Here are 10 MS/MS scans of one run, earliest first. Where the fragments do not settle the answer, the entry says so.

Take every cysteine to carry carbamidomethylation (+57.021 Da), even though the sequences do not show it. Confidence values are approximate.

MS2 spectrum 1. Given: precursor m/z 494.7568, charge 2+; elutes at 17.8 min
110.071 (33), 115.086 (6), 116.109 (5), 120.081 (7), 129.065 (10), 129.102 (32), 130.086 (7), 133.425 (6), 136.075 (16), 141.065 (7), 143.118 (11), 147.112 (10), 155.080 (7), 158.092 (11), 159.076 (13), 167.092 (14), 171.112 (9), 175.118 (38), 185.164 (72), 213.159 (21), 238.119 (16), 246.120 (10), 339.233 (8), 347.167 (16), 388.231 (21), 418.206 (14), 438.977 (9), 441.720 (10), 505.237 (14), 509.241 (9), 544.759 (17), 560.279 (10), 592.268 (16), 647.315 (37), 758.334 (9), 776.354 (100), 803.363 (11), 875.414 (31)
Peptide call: IVESGDNVR (95%)
Annotation: y1-NH3 at 158.092, y1 at 175.118, a2 at 185.164, b2 at 213.159, y3 at 388.231, y5 at 560.279, y6 at 647.315, y7-H2O at 758.334, y7 at 776.354, y8 at 875.414

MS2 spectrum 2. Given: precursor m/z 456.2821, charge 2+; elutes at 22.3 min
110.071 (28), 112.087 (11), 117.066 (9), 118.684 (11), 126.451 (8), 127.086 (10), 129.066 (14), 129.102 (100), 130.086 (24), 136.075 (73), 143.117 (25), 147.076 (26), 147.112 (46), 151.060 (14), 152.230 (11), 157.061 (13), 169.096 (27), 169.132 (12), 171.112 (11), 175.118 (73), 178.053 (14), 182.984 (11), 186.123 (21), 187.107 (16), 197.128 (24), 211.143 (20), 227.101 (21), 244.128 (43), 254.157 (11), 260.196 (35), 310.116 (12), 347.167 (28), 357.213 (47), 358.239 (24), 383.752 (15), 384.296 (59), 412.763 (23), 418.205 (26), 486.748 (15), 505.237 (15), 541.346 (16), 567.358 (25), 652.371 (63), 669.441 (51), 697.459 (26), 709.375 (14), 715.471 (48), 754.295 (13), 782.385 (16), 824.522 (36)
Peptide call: none found

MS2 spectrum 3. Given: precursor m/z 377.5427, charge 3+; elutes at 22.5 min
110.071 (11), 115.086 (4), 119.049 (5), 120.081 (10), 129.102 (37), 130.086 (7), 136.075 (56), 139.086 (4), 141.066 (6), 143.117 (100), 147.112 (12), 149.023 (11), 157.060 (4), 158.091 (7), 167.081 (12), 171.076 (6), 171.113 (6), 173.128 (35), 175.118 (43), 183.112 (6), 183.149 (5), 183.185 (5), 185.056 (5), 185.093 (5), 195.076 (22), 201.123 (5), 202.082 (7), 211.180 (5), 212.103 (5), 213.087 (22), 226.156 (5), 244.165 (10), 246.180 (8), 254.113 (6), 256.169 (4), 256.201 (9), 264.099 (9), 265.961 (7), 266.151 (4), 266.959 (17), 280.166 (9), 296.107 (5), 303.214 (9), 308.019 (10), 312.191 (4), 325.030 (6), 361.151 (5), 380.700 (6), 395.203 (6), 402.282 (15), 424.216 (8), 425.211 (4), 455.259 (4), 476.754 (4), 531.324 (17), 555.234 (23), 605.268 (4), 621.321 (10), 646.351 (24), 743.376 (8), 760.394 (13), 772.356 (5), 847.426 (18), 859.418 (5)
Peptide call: unassigned

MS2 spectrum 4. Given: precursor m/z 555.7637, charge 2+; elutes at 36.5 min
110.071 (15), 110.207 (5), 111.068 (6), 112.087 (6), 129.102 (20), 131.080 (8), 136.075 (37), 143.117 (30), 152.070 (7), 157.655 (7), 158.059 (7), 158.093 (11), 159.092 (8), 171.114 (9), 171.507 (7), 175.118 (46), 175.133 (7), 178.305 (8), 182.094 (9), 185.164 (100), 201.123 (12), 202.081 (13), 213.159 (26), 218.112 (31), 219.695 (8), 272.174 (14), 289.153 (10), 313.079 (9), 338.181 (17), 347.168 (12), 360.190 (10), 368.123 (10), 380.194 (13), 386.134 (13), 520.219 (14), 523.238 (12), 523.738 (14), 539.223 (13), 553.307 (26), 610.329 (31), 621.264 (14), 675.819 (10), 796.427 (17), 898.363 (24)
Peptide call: unknown

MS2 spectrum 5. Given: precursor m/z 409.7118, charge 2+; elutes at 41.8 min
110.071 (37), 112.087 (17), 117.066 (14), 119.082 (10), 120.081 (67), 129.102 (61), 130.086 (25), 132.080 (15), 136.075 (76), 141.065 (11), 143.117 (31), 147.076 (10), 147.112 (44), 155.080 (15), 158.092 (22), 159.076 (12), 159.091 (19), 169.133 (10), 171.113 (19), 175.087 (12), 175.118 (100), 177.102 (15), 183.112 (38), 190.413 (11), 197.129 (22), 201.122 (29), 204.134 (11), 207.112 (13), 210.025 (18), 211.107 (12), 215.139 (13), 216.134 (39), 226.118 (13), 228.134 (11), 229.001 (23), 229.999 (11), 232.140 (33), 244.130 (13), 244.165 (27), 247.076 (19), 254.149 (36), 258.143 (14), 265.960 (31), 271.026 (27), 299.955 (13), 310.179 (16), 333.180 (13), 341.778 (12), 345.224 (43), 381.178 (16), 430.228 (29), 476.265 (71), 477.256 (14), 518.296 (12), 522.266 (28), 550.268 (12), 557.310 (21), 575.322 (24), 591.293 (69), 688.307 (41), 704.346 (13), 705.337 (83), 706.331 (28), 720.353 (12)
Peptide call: LNDMLGR (98%)
Annotation: imm(R-NH3) at 112.087, y1-NH3 at 158.092, y1 at 175.118, b2-NH3 at 211.107, b2 at 228.134, y2 at 232.140, y3 at 345.224, y4 at 476.265, y5 at 591.293, y6-NH3 at 688.307, y6 at 705.337

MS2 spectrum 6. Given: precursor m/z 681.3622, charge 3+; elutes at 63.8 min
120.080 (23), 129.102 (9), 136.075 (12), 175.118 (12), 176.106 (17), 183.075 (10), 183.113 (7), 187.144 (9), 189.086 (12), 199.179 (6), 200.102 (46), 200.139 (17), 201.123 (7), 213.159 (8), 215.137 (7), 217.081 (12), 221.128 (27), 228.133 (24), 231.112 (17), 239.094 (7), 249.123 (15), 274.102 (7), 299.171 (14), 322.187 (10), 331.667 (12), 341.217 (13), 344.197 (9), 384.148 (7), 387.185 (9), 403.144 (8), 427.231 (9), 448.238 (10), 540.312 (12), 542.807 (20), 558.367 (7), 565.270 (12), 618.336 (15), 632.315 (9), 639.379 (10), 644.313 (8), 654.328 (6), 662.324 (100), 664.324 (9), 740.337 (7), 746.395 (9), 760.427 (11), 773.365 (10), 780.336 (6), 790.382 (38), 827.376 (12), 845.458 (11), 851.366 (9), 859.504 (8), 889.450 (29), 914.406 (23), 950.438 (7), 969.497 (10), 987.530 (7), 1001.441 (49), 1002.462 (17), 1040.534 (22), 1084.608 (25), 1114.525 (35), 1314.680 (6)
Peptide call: SEGEILVTEPQVSDGVVKR (90%)
Annotation: y1 at 175.118, a2 at 189.086, b2 at 217.081, b3 at 274.102, b4 at 403.144, y10++ at 542.807, y5 at 558.367, y7 at 760.427, y8 at 859.504, y10 at 1084.608

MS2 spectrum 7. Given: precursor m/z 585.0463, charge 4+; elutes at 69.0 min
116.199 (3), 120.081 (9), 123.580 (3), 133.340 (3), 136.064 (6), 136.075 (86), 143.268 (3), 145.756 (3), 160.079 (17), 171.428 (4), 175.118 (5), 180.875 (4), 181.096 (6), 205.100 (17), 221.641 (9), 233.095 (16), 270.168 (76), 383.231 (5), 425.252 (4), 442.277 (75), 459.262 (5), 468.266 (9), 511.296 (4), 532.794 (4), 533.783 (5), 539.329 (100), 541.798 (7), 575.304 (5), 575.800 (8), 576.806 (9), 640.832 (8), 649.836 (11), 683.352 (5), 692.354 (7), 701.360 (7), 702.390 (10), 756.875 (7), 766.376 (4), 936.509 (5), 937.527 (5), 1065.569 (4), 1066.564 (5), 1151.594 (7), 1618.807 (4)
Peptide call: unassigned

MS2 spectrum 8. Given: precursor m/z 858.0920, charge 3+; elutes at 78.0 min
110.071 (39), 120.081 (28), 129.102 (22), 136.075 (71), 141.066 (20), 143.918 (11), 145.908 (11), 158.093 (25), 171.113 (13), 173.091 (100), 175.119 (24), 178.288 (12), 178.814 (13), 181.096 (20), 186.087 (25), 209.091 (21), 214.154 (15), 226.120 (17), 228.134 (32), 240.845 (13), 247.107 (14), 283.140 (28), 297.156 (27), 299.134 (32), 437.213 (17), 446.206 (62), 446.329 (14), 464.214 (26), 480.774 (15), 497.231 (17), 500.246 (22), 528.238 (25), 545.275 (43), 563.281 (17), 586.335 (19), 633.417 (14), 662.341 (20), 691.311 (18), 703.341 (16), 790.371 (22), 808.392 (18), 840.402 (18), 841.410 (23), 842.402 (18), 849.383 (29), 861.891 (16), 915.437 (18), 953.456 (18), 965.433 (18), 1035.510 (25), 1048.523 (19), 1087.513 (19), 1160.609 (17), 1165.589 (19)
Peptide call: no reliable match

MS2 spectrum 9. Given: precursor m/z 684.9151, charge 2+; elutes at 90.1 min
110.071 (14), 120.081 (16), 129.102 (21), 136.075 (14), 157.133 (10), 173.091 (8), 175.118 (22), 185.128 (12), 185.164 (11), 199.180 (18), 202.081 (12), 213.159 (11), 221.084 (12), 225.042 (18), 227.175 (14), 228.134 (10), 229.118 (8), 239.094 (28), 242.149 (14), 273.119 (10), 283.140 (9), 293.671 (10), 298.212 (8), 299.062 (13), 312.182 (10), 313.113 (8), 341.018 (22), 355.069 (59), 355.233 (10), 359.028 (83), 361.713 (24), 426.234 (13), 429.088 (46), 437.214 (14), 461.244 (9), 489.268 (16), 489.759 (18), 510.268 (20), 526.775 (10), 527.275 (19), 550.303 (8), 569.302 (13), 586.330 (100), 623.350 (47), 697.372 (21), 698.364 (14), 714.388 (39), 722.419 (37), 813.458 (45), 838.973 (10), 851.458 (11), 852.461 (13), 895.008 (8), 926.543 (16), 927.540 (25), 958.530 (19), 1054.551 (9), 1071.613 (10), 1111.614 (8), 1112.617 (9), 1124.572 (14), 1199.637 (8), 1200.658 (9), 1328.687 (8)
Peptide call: AILLSEIVQQVR (35%)
Annotation: a2 at 157.133, y1 at 175.118, b2 at 185.128, b3 at 298.212, y8 at 958.530, y9 at 1071.613

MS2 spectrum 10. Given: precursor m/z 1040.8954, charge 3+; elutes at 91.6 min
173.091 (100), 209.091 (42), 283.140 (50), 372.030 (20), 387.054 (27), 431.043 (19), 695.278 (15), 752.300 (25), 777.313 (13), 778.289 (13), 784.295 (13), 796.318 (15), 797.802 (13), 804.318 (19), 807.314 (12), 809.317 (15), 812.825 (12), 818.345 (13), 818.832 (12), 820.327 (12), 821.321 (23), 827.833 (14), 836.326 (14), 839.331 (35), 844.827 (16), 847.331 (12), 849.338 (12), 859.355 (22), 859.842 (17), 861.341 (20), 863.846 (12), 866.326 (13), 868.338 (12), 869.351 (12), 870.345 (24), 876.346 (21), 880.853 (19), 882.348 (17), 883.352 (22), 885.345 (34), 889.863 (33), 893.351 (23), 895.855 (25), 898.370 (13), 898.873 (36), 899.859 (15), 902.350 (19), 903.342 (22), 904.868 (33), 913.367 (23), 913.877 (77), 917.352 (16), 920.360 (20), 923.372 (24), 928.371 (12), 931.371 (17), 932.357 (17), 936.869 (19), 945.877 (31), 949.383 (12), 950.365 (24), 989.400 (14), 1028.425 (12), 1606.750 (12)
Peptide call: unknown

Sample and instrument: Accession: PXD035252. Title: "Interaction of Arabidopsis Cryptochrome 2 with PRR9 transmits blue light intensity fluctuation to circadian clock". The sample material stems from Arabidopsis thaliana. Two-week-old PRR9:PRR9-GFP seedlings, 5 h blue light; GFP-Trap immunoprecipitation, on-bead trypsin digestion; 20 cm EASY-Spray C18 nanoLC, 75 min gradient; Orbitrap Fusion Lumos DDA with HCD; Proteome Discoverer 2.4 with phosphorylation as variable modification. Recorded for this sample: genotype: PRR9:PRR9-GFP transgenic; material: seedlings; treatment: blue light 40 µmol m-2 s-1; time: 5 h blue light from ZT0 (ZT5); medium: MS medium with 3% sucrose; extract: GFP-Trap immunoprecipitation of PRR9-GFP, on-bead trypsin digest. The proteins underwent trypsin digestion. MS2 spectra: HCD, acquired on Orbitrap Fusion Lumos.